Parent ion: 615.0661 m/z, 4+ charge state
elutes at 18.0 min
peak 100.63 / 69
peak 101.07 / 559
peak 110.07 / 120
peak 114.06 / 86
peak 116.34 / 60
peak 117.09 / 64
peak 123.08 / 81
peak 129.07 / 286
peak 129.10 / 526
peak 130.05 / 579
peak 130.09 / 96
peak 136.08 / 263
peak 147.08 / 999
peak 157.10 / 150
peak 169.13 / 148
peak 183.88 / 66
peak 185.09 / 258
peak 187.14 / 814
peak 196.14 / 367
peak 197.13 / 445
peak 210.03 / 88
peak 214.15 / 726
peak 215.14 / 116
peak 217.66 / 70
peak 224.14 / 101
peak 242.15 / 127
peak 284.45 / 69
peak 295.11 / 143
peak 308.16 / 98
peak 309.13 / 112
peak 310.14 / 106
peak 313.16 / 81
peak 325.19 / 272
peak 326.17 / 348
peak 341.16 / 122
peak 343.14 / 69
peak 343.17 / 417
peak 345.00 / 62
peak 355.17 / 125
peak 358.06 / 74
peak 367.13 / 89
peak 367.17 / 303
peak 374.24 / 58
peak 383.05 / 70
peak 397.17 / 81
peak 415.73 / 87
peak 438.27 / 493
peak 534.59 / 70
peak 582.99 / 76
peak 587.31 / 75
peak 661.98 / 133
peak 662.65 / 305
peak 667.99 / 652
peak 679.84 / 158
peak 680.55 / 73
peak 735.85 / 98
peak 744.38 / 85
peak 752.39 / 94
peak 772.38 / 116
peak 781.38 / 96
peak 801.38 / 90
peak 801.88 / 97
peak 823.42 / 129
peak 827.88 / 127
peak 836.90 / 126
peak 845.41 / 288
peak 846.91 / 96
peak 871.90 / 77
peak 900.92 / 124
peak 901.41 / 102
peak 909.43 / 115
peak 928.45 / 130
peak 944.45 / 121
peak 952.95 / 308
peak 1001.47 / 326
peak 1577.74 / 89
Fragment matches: 147.08 is y1; 310.14 is y2; 397.17 is y3; 752.39 is y6; 823.42 is y7; 845.41 is y14++; 909.43 is y15++; 952.95 is y16++; 1001.47 is y17++; 667.99 is y17+++; 242.15 is b2; 129.07 is y1-H2O; 130.05 is y1-NH3; 772.38 is y13-NH3++; 836.90 is y14-NH3++; 900.92 is y15-NH3++; 944.45 is y16-NH3++; 224.14 is b2-H2O; 325.19 is b3-H2O; 326.17 is b3-NH3; 438.27 is b4-H2O; 101.07 is a1; 214.15 is a2; 157.10 is int. PS-CO; 185.09 is int. PS; 187.14 is int. IT-CO; 197.13 is int. IT-H2O; 215.14 is int. IT; 110.07 is imm(H); 136.08 is imm(Y)
Ranking: {"QITIPSQEQEHSQKANKISYQ": 0.99}
Chemical formula: C105H169N31O37
Bonds covered: 10 of 20
Observed mass: 2456.235 Da
Residues the ladder does not order: Q1-I2, T3-I4, E8-K14, N16-I18

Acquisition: Biological source: Homo sapiens. Sample conditions: material: ejaculated spermatozoa. Acquired with HCD fragmentation.